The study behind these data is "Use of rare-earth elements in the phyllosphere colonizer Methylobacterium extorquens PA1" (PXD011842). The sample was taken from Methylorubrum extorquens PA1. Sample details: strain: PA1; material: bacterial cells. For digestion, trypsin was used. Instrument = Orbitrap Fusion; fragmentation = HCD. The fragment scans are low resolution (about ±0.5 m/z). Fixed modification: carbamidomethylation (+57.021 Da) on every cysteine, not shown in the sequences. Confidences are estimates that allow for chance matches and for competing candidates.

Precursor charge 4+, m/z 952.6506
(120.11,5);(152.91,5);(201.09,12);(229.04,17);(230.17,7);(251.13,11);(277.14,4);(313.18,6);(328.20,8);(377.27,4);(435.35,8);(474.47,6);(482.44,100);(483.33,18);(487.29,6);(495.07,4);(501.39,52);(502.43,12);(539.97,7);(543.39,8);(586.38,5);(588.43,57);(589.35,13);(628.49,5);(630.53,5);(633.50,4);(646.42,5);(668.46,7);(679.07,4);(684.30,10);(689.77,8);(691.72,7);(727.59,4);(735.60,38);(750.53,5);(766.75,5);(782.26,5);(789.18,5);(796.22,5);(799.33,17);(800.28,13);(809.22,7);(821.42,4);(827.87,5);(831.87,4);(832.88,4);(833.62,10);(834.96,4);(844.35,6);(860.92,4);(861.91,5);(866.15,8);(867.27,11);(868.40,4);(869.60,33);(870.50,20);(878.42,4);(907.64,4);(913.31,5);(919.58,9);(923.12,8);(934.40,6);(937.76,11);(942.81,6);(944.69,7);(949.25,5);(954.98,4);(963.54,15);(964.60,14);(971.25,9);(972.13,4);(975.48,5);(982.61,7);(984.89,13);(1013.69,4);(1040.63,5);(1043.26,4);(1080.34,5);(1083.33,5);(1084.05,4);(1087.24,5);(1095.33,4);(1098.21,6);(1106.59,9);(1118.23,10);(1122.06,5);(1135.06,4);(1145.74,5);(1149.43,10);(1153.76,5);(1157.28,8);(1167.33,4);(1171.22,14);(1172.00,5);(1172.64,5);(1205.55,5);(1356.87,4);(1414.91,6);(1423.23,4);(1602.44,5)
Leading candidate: WKVGDEVIVHCNQDDGDDEECNGGDPMFSPTQR via the M+1 peak
Assignment confidence: 70%
Other candidates: WKVGDEVIVHCNQDDGDDEECN(+0.98)GGDPMFSPTQR (10%); another sequence or form (20%)
Neutral mass: 3806.573 Da (M+1 peak)
Explained peaks (first sequence): 120.11 (Imm-F) | 251.13 (y4 2+) | 482.44 (y8 2+) | 501.39 (y4) | 502.43 (y4 M+1) | 586.38 (b5) | 588.43 (y5) | 589.35 (y5 M+1) | 735.60 (y6) | 963.54 (y8) | 984.89 (b17 2+) | 1106.59 (b19 2+) | 1145.74 (b10-H2O) | 1171.22 (b20 2+)